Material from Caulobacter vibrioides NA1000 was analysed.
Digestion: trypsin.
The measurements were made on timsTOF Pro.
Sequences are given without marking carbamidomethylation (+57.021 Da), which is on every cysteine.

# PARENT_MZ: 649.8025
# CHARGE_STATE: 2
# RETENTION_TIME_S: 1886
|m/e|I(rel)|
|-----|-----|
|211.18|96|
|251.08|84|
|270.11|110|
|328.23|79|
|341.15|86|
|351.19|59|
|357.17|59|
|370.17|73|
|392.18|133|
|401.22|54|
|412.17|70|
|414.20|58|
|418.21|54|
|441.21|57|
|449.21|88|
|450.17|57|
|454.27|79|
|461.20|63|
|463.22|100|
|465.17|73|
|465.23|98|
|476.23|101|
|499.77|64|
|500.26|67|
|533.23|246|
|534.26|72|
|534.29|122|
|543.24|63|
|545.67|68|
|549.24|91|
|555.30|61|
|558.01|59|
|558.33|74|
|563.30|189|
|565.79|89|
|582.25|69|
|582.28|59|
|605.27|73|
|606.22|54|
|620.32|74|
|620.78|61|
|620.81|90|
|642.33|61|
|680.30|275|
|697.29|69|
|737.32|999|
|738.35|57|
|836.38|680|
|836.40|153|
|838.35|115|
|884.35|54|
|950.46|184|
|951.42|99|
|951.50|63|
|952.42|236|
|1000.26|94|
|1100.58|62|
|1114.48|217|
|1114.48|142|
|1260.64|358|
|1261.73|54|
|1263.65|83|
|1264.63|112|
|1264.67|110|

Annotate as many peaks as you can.
392.18 is LYD internal, 418.21 is y4, 463.22 is b4, 533.23 is y5, 549.24 is y10-NH3 2+, 605.27 is y11-H2O 2+, 680.30 is y6, 737.32 is y7, 836.38 is y8, 951.42 is y9, 1114.48 is y10

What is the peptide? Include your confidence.
ALYDVGFDGEGR
Confidence: very high

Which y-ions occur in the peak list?
y4, y5, y6, y7, y8, y9 and y10.

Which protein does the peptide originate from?
Xanthine dehydrogenase large subunit (CCNA_02701, A0A0H3CAI4), residues 288 to 299.

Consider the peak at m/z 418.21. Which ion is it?
The ion observed at m/z 418.21 is y4. It represents the last 4 residues (GEGR), charge 1+.